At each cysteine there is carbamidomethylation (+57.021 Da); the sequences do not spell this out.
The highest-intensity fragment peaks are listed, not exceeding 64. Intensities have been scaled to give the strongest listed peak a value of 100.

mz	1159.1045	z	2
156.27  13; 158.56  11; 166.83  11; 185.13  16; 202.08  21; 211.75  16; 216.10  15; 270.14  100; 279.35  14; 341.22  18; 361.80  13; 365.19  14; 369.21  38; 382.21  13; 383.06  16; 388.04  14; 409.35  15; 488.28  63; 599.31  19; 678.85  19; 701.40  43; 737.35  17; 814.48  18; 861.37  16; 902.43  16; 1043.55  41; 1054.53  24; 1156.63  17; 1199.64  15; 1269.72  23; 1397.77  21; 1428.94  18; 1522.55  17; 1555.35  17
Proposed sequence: [+42.0106]-VAGVTESSFQLIDNINVGGQVK
Chance of being right: 40%
Observed mass: 2316.194 Da
Annotated peaks: 185.13 [a2], 270.14 [b3], 341.22 [a4], 369.21 [b4], 488.28 [y5], 599.31 [b6], 701.40 [y7], 814.48 [y8], 902.43 [b9-H2O], 1043.55 [y10], 1156.63 [y11], 1269.72 [y12], 1397.77 [y13]

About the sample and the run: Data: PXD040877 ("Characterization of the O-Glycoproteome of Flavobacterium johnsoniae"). Material from Flavobacterium johnsoniae UW101 was analysed. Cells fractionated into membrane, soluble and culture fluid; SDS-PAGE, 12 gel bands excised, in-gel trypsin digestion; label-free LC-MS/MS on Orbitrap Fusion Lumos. Sample details: strain: UW101; extract: SDS-PAGE gel bands, trypsin digest. Digestion was done with trypsin. The spectra were recorded on Orbitrap Fusion Lumos.